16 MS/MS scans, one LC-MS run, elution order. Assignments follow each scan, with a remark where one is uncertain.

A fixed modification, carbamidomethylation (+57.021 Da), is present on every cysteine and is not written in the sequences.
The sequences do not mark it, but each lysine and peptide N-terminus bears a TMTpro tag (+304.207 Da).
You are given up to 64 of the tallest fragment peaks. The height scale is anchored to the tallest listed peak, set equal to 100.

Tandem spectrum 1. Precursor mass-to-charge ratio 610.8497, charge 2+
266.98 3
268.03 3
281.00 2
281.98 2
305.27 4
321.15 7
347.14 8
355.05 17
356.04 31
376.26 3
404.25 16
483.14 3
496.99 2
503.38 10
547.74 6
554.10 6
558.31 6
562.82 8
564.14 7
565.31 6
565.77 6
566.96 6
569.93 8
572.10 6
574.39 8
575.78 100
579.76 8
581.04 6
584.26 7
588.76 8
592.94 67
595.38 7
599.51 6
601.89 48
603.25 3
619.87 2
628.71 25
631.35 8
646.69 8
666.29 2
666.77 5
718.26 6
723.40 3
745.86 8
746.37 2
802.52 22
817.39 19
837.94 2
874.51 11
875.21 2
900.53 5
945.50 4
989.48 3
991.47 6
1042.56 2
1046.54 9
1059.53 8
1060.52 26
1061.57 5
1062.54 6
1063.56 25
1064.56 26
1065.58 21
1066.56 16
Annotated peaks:
m/z 347.14: y3 +ATR
m/z 718.26: y7
m/z 817.39: y8 +V
m/z 404.25: b1 +V
m/z 503.38: b2 +V
m/z 631.35: b3 +Q
m/z 874.51: b6 +GGE
m/z 945.50: b7 +A
m/z 1046.54: b8 +T
m/z 376.26: a1
m/z 601.89: p-H2O++
Interpretation: VVQGGEATR [0.95]

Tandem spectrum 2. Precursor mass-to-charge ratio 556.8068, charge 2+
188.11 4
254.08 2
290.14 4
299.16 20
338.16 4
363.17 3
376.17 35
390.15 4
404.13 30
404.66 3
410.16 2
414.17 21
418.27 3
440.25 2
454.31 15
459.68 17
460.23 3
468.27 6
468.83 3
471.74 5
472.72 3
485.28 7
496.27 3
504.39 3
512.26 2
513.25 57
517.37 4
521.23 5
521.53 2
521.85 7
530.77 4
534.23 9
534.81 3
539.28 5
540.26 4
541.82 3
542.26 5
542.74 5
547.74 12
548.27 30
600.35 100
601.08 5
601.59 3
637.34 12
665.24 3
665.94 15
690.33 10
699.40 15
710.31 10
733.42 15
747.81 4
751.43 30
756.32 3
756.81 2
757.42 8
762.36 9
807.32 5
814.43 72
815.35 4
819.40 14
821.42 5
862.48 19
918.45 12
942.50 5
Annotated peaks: none made
Interpretation: no peptide assigned

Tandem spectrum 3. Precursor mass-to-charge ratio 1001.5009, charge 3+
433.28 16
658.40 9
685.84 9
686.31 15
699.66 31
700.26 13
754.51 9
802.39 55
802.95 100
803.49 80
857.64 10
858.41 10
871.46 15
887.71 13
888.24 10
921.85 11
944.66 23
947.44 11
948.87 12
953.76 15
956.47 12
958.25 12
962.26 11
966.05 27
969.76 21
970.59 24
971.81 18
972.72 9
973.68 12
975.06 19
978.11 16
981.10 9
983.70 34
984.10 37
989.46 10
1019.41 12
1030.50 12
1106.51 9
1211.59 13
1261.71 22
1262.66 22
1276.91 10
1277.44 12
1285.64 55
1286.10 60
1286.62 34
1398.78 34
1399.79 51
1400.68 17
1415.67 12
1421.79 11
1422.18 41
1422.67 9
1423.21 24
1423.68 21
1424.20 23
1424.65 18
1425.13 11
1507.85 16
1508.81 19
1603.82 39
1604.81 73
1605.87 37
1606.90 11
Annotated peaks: none made
Interpretation: none found

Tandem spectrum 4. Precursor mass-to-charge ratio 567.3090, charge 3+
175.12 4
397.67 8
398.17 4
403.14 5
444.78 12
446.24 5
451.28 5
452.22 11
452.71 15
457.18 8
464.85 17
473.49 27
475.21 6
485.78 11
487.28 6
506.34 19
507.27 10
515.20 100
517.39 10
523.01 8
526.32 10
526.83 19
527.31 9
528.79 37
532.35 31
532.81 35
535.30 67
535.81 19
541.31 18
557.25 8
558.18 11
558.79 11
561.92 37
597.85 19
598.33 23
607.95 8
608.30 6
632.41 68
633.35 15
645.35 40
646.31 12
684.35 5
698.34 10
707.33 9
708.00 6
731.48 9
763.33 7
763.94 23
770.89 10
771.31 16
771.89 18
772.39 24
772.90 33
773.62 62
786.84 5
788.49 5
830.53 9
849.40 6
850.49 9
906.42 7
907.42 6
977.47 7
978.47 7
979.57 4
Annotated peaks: none made
Interpretation: unknown

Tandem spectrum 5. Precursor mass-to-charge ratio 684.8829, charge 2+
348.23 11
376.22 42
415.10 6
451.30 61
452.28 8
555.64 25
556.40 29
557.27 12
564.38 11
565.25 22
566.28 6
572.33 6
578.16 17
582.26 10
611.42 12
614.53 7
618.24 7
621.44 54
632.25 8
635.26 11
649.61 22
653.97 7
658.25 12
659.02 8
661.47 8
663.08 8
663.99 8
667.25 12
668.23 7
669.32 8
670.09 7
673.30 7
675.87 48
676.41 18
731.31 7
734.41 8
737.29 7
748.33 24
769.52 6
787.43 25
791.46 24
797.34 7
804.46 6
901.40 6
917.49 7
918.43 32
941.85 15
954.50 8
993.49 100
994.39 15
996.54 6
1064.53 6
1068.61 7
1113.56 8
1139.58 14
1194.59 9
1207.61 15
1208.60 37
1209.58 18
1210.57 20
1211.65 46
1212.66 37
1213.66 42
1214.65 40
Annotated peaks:
m/z 582.26: y4
m/z 797.34: y6 +SQ
m/z 993.49: y8 +PV
m/z 376.22: b1 +A
m/z 572.33: b3 +PV
m/z 787.43: b5 +SQ
m/z 1194.59: b8 +PFY
m/z 565.25: y4-NH3
m/z 769.52: b5-H2O
m/z 348.23: a1
m/z 675.87: p-H2O++
m/z 566.28: y4-NH3 isotope
m/z 994.39: y8 isotope
Interpretation: APVSQPFYR [0.55]

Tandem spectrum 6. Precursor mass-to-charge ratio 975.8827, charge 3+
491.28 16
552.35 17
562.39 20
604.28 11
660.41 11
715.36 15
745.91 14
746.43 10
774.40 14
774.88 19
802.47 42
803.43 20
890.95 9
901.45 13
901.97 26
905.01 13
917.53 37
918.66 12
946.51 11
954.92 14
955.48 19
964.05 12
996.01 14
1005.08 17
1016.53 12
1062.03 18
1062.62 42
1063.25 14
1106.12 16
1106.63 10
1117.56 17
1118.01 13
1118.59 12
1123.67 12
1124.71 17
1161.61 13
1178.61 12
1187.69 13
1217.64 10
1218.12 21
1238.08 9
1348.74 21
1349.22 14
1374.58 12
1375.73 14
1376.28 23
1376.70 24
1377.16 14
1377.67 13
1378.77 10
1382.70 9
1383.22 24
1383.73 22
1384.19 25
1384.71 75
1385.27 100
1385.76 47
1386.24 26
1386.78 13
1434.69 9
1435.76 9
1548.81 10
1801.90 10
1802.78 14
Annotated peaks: none made
Interpretation: not identified

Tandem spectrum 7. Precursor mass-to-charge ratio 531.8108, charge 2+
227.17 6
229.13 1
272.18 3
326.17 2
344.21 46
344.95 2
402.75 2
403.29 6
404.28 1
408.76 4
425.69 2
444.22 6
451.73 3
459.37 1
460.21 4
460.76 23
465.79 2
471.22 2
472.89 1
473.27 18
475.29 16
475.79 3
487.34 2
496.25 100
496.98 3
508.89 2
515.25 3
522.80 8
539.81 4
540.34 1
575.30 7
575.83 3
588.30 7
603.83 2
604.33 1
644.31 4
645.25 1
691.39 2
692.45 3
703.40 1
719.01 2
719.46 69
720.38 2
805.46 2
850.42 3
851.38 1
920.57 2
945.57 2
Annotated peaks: none made
Interpretation: unidentified

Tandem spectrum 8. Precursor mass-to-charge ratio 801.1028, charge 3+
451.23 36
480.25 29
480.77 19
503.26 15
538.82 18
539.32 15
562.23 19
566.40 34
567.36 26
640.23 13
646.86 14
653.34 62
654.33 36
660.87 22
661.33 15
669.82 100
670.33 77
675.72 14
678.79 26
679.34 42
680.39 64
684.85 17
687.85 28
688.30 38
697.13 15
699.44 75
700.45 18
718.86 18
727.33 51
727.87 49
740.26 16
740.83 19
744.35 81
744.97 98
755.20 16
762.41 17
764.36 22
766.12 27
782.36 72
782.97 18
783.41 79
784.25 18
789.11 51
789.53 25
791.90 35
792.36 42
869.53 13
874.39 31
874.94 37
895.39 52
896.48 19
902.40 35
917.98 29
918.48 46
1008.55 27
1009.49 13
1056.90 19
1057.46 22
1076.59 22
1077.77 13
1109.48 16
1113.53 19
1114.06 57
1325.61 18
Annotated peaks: none made
Interpretation: none found

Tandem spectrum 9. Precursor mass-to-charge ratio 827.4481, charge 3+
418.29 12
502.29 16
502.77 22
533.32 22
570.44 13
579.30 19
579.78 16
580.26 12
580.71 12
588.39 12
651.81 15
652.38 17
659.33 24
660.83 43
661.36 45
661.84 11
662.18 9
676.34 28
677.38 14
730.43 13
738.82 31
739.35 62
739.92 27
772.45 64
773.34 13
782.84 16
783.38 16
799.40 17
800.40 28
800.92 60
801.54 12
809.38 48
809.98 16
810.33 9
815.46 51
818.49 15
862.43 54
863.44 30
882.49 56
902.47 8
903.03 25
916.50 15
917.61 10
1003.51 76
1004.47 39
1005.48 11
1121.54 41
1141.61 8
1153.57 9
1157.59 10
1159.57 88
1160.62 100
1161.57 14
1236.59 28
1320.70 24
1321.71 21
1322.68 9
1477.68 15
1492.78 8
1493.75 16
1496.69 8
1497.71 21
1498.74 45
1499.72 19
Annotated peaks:
m/z 676.34: y6
m/z 862.43: y7 +W
m/z 1159.57: y10 +PTV
m/z 739.35: y13++ +PGY
m/z 782.84: y14++ +S
m/z 588.39: b3 +ALV
m/z 730.43: b5 +AA
m/z 916.50: b7 +AD
m/z 1003.51: b8 +S
m/z 1157.59: b10 +PG
m/z 579.30: b10++
m/z 1320.70: b11 +Y
m/z 660.83: b11++
m/z 809.38: b14++ +PTV
m/z 1153.57: b20++
m/z 1141.61: y10-H2O
m/z 783.38: b6-H2O
m/z 651.81: b11-H2O++
m/z 800.40: b14-H2O++
m/z 570.44: b10-H2O++ or b3-H2O
m/z 659.33: b4 or y6-NH3
m/z 677.38: y6 isotope
m/z 863.44: y7 isotope
m/z 917.61: b7 isotope
m/z 1004.47: b8 isotope
m/z 1321.71: b11 isotope
Interpretation: ALVAAADSPGYPTVWGTTELR as its M+1 isotope [0.90]

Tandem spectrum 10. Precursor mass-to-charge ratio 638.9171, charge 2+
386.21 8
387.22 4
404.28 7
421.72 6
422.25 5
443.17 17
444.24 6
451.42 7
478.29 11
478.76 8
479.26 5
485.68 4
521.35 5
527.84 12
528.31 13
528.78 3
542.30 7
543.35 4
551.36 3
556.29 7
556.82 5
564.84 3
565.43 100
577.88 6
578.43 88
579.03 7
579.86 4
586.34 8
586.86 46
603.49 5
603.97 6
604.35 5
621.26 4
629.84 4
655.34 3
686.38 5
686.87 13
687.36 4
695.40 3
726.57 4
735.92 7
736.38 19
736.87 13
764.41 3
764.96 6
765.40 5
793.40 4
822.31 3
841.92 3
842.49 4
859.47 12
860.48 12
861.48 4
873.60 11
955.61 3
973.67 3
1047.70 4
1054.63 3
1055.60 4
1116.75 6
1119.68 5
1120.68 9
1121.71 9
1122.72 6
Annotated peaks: none made
Interpretation: not identified

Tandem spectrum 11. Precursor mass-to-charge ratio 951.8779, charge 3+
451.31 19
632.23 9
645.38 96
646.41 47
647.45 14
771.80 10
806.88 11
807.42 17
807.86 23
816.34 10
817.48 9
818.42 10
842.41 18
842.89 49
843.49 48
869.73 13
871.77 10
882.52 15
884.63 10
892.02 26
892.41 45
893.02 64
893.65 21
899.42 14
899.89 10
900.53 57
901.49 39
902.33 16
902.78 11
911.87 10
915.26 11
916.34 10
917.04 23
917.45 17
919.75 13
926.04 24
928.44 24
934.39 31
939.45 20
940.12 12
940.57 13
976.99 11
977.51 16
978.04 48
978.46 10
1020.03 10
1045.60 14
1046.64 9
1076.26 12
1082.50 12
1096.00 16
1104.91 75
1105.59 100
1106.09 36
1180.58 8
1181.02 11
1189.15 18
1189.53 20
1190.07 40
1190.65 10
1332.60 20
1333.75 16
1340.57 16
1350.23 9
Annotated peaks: none made
Interpretation: unassigned

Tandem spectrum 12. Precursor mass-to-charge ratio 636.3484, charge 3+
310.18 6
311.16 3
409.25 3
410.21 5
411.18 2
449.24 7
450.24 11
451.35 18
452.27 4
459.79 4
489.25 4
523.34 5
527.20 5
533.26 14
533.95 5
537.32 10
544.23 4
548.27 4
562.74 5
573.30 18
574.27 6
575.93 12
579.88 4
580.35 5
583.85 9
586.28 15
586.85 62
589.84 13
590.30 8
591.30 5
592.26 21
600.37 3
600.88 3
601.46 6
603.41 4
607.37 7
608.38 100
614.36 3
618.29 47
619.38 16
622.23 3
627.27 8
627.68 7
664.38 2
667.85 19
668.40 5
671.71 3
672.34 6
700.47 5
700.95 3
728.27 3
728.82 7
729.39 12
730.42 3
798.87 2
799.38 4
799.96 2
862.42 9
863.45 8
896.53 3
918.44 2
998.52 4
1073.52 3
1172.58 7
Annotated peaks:
m/z 573.30: y5
m/z 672.34: y6 +V
m/z 729.39: y7 +G
m/z 548.27: b3 +DGA
m/z 918.44: b7
m/z 533.26: b8++ +F
m/z 589.84: b9++ +L
m/z 618.29: b10++ +G
m/z 667.85: b11++ +V
m/z 449.24: a2
m/z 574.27: y5 isotope
m/z 730.42: y7 isotope
Interpretation: DGALDAAFLGVPPGFR [0.80]

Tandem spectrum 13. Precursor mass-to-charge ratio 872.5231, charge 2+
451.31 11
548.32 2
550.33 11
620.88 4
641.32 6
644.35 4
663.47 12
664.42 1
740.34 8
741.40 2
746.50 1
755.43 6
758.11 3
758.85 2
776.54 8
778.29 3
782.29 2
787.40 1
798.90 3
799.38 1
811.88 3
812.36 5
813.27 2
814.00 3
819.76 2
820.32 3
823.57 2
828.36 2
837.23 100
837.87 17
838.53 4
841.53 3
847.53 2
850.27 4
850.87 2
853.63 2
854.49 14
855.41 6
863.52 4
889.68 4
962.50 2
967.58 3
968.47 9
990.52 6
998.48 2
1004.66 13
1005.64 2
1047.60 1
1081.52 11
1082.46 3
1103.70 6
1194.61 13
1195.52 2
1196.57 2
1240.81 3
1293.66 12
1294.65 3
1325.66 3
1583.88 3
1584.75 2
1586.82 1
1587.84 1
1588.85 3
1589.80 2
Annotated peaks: none made
Interpretation: no peptide assigned

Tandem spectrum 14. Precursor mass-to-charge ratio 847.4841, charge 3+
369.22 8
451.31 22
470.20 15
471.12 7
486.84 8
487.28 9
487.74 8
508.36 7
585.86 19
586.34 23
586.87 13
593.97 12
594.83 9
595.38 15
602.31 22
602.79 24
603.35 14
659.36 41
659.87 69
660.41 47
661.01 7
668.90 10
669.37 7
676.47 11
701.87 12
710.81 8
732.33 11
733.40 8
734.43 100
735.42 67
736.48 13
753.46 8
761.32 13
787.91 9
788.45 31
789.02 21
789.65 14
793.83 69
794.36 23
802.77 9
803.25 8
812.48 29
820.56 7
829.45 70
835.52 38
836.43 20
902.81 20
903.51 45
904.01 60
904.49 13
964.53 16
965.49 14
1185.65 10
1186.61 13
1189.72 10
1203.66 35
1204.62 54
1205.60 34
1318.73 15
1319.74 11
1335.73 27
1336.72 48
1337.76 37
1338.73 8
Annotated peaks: none made
Interpretation: unknown

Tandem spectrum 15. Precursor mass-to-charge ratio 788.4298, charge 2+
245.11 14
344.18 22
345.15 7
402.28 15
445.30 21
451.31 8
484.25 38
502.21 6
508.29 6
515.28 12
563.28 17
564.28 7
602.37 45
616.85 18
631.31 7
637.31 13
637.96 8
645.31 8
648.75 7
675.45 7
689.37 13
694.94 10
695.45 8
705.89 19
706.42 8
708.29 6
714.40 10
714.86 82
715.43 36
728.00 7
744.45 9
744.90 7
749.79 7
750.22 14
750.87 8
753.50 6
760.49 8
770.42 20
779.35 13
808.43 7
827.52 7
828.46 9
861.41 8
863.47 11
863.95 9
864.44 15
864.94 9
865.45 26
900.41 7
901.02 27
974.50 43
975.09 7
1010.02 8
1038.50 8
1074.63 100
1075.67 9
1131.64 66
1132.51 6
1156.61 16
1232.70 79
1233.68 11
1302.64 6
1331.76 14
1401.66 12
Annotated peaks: none made
Interpretation: unidentified

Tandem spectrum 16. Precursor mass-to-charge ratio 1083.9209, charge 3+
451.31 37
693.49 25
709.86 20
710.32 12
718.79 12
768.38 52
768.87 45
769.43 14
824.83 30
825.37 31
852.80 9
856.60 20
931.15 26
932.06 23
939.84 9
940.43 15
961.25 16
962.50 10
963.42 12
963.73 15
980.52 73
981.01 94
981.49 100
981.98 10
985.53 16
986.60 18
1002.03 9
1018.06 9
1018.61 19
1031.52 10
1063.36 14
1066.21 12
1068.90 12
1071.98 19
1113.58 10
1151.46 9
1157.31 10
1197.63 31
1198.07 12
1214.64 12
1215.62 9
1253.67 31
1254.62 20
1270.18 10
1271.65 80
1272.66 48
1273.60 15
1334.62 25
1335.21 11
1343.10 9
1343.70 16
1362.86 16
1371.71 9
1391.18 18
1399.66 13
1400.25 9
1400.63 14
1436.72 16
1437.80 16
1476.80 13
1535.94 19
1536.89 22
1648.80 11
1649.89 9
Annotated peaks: none made
Interpretation: unknown

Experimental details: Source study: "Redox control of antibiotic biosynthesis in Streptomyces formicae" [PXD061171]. Sample organism: Streptomyces formicae. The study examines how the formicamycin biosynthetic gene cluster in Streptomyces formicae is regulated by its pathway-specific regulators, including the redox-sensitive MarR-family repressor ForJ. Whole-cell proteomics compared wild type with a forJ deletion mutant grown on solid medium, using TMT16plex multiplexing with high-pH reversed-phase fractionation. Sample details: material: whole-cell biomass; medium: SFM agar; time: 5 days growth. Proteolysis was carried out with trypsin. These are CID spectra acquired on Orbitrap Eclipse. Fragment tolerance: 0.5 m/z.